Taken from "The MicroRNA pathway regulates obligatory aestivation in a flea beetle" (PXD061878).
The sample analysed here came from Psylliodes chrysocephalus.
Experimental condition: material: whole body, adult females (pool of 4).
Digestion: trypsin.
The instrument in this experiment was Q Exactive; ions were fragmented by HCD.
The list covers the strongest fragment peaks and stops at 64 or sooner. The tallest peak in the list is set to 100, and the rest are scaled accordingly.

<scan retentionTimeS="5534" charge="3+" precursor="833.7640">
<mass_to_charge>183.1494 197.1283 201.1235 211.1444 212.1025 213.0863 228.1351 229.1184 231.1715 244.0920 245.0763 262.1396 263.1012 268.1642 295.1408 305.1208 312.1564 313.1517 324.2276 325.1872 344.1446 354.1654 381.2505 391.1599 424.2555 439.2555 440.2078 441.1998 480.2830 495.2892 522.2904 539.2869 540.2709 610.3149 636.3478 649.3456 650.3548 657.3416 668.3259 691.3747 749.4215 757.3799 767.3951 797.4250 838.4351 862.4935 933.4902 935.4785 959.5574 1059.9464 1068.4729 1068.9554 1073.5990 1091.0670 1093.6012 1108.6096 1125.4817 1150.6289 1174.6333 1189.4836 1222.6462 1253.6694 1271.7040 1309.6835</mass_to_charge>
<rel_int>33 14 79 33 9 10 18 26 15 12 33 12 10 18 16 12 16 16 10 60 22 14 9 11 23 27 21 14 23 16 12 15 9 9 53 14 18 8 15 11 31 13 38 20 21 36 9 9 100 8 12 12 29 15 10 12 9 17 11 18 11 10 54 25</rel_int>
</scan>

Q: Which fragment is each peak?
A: 262.14 y2 +DK | 522.29 y4 +FL | 749.42 y6 +LN | 862.49 y7 +L | 959.56 y8 +P | 480.28 y8²⁺ | 1073.60 y9 +N | 1174.63 y10 +T | 1271.70 y11 +P | 229.12 b2 +DI | 344.14 b3 +D | 441.20 b4 +P | 540.27 b5 +V | 668.33 b6 +Q | 767.40 b7 +V | 838.44 b8 +A | 691.37 y12-H2O²⁺ | 201.12 a2 | 183.15 internal PL-CO | 197.13 internal PV | 211.14 internal PL | 212.10 internal NP | 213.09 internal DP | 228.14 internal VQ | 244.09 internal DQ | 263.10 internal FD | 295.14 internal PTN-H2O | 312.16 internal DPV | 313.15 internal PTN | 324.23 internal PLL | 325.19 internal PVQ | 391.16 internal FDQ | 424.26 internal PVQV

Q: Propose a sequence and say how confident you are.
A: DIDPVQVAFDQPTNPLLNFLDK
P(correct): 99%

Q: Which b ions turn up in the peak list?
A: b2, b3, b4, b5, b6, b7 and b8.

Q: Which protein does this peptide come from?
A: Alpha-tubulin N-acetyltransferase (PSYICH_LOCUS11627, A0A9P0CZQ5), residues 145 to 166.